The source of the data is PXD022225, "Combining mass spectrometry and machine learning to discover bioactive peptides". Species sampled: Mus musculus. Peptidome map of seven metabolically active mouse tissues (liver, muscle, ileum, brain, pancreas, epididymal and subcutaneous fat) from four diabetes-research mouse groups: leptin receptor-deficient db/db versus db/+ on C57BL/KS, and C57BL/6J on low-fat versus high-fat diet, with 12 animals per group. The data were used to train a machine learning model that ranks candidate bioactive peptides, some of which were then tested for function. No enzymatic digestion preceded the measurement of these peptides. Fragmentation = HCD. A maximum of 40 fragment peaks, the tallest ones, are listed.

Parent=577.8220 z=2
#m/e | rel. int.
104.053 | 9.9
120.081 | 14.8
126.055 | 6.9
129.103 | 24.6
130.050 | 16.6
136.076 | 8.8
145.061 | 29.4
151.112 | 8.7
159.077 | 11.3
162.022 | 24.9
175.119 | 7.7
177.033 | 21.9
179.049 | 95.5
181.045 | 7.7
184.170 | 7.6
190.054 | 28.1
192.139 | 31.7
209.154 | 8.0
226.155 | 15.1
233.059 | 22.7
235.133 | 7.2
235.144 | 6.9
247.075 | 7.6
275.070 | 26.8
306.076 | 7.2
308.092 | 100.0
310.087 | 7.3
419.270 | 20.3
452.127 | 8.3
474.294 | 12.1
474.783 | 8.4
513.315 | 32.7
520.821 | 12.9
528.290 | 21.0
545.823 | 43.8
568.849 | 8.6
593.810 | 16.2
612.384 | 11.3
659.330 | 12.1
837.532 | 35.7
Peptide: [+42.0106]-M[+15.9949]QPKVPQLR (99%)
Monoisotopic mass: 1153.6278 Da; Error: +1.5 ppm; Cleavages seen: 5 of 8; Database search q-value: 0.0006; Protein: Sterol O-acyltransferase 2 (Soat2, O88908); Precursor neutral mass: 1153.629 Da; Residues whose order the peaks leave open: P3-K4, P6-L8
Explained peaks:
imm. M: 104.053
y1: 175.119
b1: 190.054
y7^2+: 419.270
y8-NH3^2+: 474.783
y4: 513.315
precursor-CH4SO^2+: 545.823
y5: 612.384
y7: 837.532